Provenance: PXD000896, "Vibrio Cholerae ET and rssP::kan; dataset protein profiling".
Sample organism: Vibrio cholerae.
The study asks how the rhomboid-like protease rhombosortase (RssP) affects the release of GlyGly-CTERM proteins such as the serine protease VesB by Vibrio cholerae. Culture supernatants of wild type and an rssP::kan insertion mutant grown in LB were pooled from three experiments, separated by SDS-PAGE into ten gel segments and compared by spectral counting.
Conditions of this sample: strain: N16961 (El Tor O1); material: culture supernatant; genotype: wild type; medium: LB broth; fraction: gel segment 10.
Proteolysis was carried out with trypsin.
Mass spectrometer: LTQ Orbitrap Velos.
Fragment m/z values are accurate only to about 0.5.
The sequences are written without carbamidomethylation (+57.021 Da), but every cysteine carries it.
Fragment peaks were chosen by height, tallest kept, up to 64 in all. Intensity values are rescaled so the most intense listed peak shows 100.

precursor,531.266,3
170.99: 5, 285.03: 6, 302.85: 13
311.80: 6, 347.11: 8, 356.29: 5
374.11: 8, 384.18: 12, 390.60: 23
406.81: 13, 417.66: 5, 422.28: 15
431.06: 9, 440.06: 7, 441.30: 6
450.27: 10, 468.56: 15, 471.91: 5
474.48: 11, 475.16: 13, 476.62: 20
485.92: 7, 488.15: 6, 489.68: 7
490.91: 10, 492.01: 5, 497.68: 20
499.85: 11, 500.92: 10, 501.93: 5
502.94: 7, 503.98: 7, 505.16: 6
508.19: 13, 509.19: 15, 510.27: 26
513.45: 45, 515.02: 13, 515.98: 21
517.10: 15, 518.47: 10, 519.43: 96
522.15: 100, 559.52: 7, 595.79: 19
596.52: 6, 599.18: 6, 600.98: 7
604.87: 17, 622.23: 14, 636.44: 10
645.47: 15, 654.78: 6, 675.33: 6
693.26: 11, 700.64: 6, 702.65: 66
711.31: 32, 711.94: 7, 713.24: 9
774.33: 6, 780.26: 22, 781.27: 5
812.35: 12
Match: AVNVNTNVSAM(+15.99)TAQR, probability 0.99
Mods: oxidation on M11
Chemical formula: C63H110N22O24S
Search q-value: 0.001
Protein match: Flagellin C (flaC, P0C6C5)
Location: 2-16
Protein's organism: Vibrio cholerae
Order not shown by the fragments: A1-V2, N5-T6, A13-R15
What each peak is: y3 at 374.11; y4 at 475.16; y5 at 622.23; y6 at 693.26; y6^2 at 347.11; y7 at 780.26; y7^2 at 390.60; y8^2 at 440.06; y9^2 at 497.68; y11^2 at 604.87; y13^2 at 711.31; b2 at 170.99; b3 at 285.03; b4 at 384.18; b6 at 599.18; b7 at 713.24; b8 at 812.35; b8^2 at 406.81; b9^2 at 450.27; y6-H2O at 675.33; b10-H2O^2 at 476.62; b13-H2O^2 at 636.44; b13^2 or y12-H2O^2 at 645.47; y7 13C at 781.27